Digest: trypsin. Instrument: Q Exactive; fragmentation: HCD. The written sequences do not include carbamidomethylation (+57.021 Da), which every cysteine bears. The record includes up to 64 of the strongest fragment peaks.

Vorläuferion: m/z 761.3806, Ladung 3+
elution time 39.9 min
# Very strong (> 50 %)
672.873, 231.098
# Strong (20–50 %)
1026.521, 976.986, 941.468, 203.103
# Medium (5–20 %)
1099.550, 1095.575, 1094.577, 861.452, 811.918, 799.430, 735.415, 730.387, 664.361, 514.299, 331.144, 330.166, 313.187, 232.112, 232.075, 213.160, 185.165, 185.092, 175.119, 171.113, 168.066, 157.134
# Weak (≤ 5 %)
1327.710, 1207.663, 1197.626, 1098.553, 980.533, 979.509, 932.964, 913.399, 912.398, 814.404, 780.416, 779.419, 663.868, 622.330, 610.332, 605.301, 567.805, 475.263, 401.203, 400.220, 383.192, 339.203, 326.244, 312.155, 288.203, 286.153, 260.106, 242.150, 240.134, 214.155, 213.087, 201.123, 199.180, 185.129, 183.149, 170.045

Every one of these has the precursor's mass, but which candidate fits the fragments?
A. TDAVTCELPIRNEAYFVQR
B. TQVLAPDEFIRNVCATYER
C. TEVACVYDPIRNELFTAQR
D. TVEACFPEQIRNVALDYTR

Which one? C, TEVACVYDPIRNELFTAQR. Ion matches (b and y): 2 for A, 1 for B, 15 for C and 7 for D.

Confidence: 0.99
Peak identities: int(VA) (171.113), y1 (175.119), a2 (203.103), b2-H2O (213.087), b2 (231.098), int(AC) (232.075), int(CV-CO) (232.112), int(CV) (260.106), y2-NH3 (286.153), b3-H2O (312.155), b3 (330.166), int(VAC) (331.144), b4-H2O (383.192), b4 (401.203), y4 (475.263), y9^2 (567.805), y5-NH3 (605.301), int(PIRNE) (610.332), y5 (622.330), y11-H2O^2 (663.868), y11-NH3^2 (664.361), y11^2 (672.873), y12^2 (730.387), y6 (735.415), y13^2 (811.918), y14^2 (861.452), y15^2 (941.468), y16^2 (976.986), y17^2 (1026.521), y11-NH3 (1327.710)